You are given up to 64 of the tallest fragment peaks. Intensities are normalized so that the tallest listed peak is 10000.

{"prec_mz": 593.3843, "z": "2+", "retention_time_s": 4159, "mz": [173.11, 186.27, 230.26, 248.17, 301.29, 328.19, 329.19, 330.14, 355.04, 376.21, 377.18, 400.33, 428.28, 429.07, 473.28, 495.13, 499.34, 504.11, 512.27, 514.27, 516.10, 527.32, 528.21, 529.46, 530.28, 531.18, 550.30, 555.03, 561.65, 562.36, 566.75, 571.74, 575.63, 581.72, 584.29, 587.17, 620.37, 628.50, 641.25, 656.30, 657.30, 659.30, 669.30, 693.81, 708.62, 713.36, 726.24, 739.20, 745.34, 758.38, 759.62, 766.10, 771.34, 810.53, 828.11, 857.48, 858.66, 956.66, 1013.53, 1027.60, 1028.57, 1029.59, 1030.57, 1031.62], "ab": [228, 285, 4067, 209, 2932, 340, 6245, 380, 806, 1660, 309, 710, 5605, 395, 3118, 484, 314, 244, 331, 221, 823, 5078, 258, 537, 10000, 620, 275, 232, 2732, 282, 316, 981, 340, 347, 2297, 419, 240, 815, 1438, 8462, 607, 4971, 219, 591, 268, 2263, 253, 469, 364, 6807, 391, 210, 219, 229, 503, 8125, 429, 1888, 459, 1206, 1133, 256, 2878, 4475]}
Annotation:
  376.21 y(1)+ +K[TMT6plex]
  473.28 y(2)+ +P
  530.28 y(3)+ +G
  659.30 y(4)+ +E
  758.38 y(5)+ +V
  857.48 y(6)+ +V
  329.19 b(1)+ +[TMT6plex]-V
  428.28 b(2)+ +V
  527.32 b(3)+ +V
  656.30 b(4)+ +E
  713.36 b(5)+ +G
  810.53 b(6)+ +P
  512.27 y(3)-H2O+
  641.25 y(4)-H2O+
  301.29 a(1)+
  400.33 a(2)+
  499.34 a(3)+
  584.29 precursor-H2O++
  377.18 y(1)+ 13C
  528.21 b(3)+ 13C
  531.18 y(3)+ 13C
  657.30 b(4)+ 13C
  858.66 y(6)+ 13C
Likeliest peptide: [TMT6plex]-VVVEGPK[TMT6plex]
How sure: very high, 99%
Also possible: none close
Modified residues: a TMT 6/10/11-plex tag on the N-terminus and a TMT 6/10/11-plex tag on K7
Error: +0.5 ppm
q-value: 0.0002
Source protein: 60 ribosomal protein L14 (PAPYR_418, A0ABQ8UZG2)
Location: 36-42
Species: Paratrimastix pyriformis
Residues the ladder does not order: none

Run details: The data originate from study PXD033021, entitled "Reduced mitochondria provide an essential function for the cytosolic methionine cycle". The biological source of the sample is Paratrimastix pyriformis. Sample conditions: material: cells; tmt channels: differential centrifugation subcellular fractions (LOPIT). The digesting enzyme was trypsin. Instrument: Orbitrap Fusion (fragmentation by CID). MS2 resolution: low (0.5 m/z tolerance).